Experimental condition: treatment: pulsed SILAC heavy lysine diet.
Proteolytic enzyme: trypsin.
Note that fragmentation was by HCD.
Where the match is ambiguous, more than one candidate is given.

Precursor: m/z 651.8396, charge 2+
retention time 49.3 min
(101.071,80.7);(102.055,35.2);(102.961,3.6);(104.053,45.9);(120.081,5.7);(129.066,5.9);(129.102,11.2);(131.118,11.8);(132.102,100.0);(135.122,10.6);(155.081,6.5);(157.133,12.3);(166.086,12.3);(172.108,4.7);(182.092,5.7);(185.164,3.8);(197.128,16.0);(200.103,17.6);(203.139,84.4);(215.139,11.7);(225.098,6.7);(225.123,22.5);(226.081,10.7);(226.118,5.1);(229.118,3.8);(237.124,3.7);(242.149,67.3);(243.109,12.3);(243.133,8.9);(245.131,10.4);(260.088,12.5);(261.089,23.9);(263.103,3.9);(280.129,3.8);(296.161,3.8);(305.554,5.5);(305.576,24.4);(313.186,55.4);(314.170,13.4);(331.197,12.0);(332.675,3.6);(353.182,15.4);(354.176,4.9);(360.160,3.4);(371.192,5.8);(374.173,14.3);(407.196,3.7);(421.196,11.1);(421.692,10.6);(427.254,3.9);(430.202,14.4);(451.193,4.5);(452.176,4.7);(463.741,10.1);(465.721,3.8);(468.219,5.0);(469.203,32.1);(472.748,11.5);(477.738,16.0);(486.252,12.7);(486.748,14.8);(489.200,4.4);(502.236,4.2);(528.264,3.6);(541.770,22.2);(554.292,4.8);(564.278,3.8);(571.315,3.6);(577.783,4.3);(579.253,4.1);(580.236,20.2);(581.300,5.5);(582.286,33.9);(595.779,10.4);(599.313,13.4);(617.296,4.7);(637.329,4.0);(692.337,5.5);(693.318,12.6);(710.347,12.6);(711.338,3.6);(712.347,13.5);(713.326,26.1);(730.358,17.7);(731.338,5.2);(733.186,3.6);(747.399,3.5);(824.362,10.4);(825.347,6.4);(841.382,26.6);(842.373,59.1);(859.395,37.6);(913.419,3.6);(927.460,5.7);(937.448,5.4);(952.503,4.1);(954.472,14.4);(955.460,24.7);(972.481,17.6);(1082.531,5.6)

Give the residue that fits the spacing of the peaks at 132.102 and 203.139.
It works out to 71.037, which fits alanine (A) (residue mass 71.037).

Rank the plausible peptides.
QNKDLMELQAL
Chance of being right: 99%

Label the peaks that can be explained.
a1 101.071
imm E 102.055
imm M 104.053
y1 132.102
internal QA-CO 172.108
internal QA 200.103
y2 203.139
internal EL-CO 215.139
b2-H2O 225.098
internal EL-H2O 225.123
b2-NH3 226.081
internal DL 229.118
internal LQ 242.149
b2 243.109
internal EL 243.133
internal LM 245.131
internal ME 261.089
y3-H2O 313.186
y3-NH3 314.170
y3 331.197
internal ELQ-H2O 353.182
b3-NH3 354.176
internal DLM 360.160
internal ELQ 371.192
internal LME 374.173
b7-H2O++ 421.196
b7-NH3++ 421.692
y4-NH3 427.254
b7++ 430.202
b4-H2O 468.219
b4-NH3 469.203
b8-H2O++ 477.738
b8++ 486.748
internal DLME 489.200
internal MELQ 502.236
b9-H2O++ 541.770
b10-NH3++ 577.783
b5-H2O 581.300
b5-NH3 582.286
b5 599.313
b6-H2O 712.347
b6-NH3 713.326
b6 730.358
b7-H2O 841.382
b7-NH3 842.373
b7 859.395
b8-H2O 954.472
b8-NH3 955.460
b8 972.481
b9-H2O 1082.531

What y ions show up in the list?
y1, y2 and y3.

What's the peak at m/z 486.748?
The signal at m/z 486.748 corresponds to b8++, namely the first 8 residues (QNKDLMEL), charge 2+.